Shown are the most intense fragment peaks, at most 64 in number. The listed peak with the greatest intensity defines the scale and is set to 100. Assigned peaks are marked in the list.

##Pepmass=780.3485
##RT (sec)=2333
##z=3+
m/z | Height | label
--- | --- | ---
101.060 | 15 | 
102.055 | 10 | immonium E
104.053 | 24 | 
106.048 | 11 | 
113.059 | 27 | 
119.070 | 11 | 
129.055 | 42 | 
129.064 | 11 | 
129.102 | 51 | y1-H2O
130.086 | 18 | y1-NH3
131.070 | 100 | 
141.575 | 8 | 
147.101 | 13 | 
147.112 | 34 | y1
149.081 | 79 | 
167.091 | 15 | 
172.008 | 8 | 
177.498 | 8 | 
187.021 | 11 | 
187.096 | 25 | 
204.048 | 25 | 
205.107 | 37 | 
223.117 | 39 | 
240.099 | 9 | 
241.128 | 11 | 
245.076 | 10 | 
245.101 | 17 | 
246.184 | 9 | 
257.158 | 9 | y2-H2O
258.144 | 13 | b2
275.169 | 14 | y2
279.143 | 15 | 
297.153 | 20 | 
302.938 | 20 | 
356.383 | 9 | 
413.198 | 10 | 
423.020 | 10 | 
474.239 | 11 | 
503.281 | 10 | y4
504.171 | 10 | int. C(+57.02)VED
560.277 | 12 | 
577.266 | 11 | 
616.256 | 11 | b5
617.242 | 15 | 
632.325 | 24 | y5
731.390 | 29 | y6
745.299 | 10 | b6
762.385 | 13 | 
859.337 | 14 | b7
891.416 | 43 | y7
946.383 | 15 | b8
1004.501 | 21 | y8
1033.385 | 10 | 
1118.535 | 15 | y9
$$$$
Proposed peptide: KENEDENSSSTNLC(+57.02)VEDLQK
Confidence: confident
Molecular formula: C92H151N27O42S; Intensity explained: 33%; Bond coverage: 13 of 19; Source protein: Lymphoid-specific helicase (HELLS, Q9NRZ9); Taxon: Homo sapiens; Observed mass: 2338.024 Da

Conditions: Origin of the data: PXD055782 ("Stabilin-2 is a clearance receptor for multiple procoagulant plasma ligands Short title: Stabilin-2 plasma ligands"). The sample under study is from Homo sapiens. Conditions of this sample: material: cultured cells incubated with human plasma; treatment: human plasma and biotin (TurboID proximity labeling); extract: streptavidin pull-down of biotinylated proteins. Cleavage enzyme: trypsin. Spectra from Q Exactive, fragmentation method HCD.